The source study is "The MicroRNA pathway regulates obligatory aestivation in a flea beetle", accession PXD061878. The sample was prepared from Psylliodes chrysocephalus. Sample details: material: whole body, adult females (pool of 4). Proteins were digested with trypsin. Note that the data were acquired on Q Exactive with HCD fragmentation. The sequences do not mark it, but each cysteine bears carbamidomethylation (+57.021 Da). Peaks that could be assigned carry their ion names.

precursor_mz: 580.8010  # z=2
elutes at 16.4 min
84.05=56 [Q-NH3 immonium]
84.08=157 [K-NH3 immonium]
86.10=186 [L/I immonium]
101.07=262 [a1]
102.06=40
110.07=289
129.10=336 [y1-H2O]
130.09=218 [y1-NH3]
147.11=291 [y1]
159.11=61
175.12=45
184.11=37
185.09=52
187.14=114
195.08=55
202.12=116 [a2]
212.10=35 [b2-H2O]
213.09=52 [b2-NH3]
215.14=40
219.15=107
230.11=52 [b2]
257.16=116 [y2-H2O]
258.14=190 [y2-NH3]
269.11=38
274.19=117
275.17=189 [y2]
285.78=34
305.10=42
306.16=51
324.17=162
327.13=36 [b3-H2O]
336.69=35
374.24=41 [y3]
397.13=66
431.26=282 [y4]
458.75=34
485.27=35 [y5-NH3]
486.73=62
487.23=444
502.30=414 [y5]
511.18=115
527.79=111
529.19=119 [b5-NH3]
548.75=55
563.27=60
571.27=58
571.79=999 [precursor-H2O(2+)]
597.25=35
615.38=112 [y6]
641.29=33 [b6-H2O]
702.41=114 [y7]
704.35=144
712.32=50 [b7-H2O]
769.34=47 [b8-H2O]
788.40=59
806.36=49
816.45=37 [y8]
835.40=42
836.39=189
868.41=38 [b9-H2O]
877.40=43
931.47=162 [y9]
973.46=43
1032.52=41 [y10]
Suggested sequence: QTDNSLAGVQK (high)
Chemical formula: C47H81N15O19
Bonds covered: 10 of 10
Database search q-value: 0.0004
Precursor neutral mass: 1159.587 Da
Order not fixed by the main ion series: none